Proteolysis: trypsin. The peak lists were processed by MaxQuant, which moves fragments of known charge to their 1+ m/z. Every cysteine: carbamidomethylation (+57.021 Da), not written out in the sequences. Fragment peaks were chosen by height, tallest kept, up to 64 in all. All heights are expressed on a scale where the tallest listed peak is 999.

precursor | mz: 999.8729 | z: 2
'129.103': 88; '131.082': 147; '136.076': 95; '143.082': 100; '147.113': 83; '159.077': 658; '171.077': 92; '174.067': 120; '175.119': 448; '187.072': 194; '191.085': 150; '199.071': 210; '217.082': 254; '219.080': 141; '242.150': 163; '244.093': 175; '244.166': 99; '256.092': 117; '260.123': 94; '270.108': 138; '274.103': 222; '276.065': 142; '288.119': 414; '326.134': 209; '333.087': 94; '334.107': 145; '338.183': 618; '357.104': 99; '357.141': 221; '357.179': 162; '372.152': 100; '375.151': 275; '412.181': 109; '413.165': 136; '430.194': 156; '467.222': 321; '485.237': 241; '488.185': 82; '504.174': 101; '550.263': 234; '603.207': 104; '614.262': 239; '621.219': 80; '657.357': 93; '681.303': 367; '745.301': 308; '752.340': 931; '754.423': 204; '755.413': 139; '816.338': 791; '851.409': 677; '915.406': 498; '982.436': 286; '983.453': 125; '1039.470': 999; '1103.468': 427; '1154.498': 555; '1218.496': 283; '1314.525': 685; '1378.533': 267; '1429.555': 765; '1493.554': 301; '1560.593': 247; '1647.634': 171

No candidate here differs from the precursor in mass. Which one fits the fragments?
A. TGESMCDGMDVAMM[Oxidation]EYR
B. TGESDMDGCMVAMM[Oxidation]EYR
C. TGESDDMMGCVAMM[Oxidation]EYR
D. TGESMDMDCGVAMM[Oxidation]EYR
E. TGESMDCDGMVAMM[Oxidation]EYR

E. A count of matched b and y ions gives 12 for A, 12 for B, 10 for C, 13 for D and 15 for E.

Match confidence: 95%
Ions assigned: a2 (131.082) | immonium Y (136.076) | b2 (159.077) | y1 (175.119) | int GES-H2O (256.092) | a3 (260.123) | b3-H2O (270.108) | int GES (274.103) | b3 (288.119) | int CDG (333.087) | int SMD (334.107) | y2 (338.183) | b4-H2O (357.141) | b4 (375.151) | y3 (467.222) | b5-H2O (488.185) | y4-CH4SO (550.263) | b6-H2O (603.207) | y4 (614.262) | b6 (621.219) | y5-CH4SO (681.303) | y5 (745.301) | y6-CH4SO (752.340) | y6 (816.338) | y7-CH4SO (851.409) | y7 (915.406) | y9-CH4SO (1039.470) | y9 (1103.468) | y10-CH4SO (1154.498) | y10 (1218.496) | y11-CH4SO (1314.525) | y11 (1378.533) | y12-CH4SO (1429.555) | y12 (1493.554) | y13-CH4SO (1560.593) | y14-CH4SO (1647.634)